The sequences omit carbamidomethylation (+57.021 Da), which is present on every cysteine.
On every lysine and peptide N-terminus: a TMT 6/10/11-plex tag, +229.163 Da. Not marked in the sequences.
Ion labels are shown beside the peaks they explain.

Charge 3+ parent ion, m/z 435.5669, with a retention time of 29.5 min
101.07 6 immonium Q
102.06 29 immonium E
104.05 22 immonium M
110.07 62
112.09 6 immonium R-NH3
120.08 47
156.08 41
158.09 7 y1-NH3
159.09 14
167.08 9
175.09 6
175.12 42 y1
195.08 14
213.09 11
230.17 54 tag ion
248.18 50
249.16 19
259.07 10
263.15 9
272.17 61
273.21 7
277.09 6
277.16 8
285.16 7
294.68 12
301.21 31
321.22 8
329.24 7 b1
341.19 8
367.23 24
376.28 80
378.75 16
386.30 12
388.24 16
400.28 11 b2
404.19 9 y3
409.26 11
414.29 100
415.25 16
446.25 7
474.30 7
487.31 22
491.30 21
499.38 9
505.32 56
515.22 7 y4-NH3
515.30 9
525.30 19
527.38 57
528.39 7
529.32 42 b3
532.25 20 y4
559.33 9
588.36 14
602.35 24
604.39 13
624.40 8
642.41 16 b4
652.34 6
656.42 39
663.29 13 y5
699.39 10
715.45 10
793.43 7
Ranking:
  VAEIMQNDR (very likely, 90%)
Formula: C51[13C]4H94N15[15N]O18S; Monoisotopic mass: 1303.6757 Da; Precursor error: +2.4 ppm; Intensity explained: 21%; Bond coverage: 7 of 8; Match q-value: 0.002; Neutral mass: 1303.679 Da; Residues whose order the peaks leave open: N7-D8

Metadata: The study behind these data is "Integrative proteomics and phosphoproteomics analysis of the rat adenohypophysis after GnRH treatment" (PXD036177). The sample was obtained from Rattus norvegicus. Conditions of this sample: material: adenohypophysis; multiplexed conditions: negative control and GnRH (gonadorelin) treated. Digested with trypsin. Fragment spectra were generated by HCD and measured on Q Exactive HF.